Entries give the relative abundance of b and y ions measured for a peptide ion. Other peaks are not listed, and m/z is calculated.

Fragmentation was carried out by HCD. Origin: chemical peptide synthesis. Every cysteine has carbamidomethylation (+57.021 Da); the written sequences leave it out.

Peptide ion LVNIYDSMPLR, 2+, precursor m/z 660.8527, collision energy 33
175.1190[12.6] y1
213.1598[26.5] b2
302.1678[1.7] y5^2+
327.2027[46.2] b3
385.2558[13.0] y3
440.2867[3.8] b4
441.2129[1.1] y7^2+
516.2963[6.1] y4
603.3283[44.6] y5
718.3552[36.2] y6
881.4186[100.0] y7
994.5026[29.3] y8
1108.5455[65.3] y9
1207.6140[7.2] y10

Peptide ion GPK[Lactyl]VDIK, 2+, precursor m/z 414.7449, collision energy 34
147.1128[93.2] y1
155.0815[23.5] b2
260.1969[100.0] y2
355.1976[99.8] b3
375.2238[17.5] y3
386.2342[12.5] y6^2+
454.2660[10.4] b4
474.2922[21.5] y4
569.2930[10.9] b5
674.4083[32.7] y5
682.3770[1.7] b6
771.4611[1.9] y6

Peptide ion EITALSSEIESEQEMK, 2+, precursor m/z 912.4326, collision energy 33
147.1128[39.7] y1
243.1339[100.0] b2
278.1533[21.3] y2
344.1816[40.2] b3
407.1959[26.5] y3
415.2187[61.1] b4
528.3028[29.9] b5
535.2545[42.3] y4
751.3291[62.6] y6
880.3717[50.4] y7
1209.5304[52.3] y10
1296.5624[85.2] y11

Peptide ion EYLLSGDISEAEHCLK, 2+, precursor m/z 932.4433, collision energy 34
147.1128[14.8] y1
293.1132[100.0] b2
406.1973[35.4] b3
420.2275[19.1] y3
557.2864[35.8] y4
686.3290[14.6] y5
757.3661[15.8] y6
886.4088[14.8] y7
973.4407[39.3] y8
1086.5248[24.5] y9
1258.5732[19.0] y11
1345.6052[57.8] y12
1458.6893[14.0] y13

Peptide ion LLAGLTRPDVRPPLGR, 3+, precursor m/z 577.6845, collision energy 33
175.1190[4.1] y1
227.1754[4.0] b2
232.1404[0.4] y2
270.1686[2.2] y5^2+
298.2125[0.7] b3
348.2192[0.5] y6^2+
355.2340[0.8] b4
397.7534[100.0] y7^2+
442.2773[0.9] y4
503.7932[1.1] y9^2+
539.3300[13.6] y5
596.8617[2.4] b11^2+
632.3677[0.4] y11^2+
717.4204[1.0] y13^2+
725.4669[0.9] b7
752.9390[6.6] y14^2+
778.9672[0.5] b15^2+
794.4995[1.0] y7
809.4810[1.5] y15^2+
937.5466[49.0] b9